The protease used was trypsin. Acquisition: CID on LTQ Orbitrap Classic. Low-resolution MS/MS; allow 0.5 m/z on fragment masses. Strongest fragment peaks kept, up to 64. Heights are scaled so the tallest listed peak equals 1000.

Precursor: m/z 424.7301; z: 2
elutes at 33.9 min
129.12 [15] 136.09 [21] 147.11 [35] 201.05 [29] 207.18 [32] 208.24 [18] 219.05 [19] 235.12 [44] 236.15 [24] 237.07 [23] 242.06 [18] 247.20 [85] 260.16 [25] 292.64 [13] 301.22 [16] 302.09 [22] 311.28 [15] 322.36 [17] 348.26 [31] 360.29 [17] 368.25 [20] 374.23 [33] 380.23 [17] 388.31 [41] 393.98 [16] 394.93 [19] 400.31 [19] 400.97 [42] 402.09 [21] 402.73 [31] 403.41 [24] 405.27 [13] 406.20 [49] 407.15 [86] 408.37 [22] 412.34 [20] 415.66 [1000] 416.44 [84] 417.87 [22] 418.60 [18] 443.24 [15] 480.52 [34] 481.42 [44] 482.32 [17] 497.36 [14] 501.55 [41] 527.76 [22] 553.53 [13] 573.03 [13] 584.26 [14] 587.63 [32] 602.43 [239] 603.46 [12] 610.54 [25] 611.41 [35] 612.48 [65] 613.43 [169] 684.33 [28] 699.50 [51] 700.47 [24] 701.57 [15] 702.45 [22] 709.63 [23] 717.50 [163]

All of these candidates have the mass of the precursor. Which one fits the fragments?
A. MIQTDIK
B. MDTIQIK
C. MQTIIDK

B

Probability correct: 0.98
Annotation:
| m/z | ion |
|---|---|
| 147.11 | y1 |
| 247.20 | b2 |
| 260.16 | y2 |
| 348.26 | b3 |
| 388.31 | y3 |
| 415.66 | precursor-H2O++ |
| 501.55 | y4 |
| 602.43 | y5 |
| 603.46 | y5 isotope |
| 684.33 | b6-H2O |
| 699.50 | y6-H2O |
| 702.45 | b6 |
| 717.50 | y6 |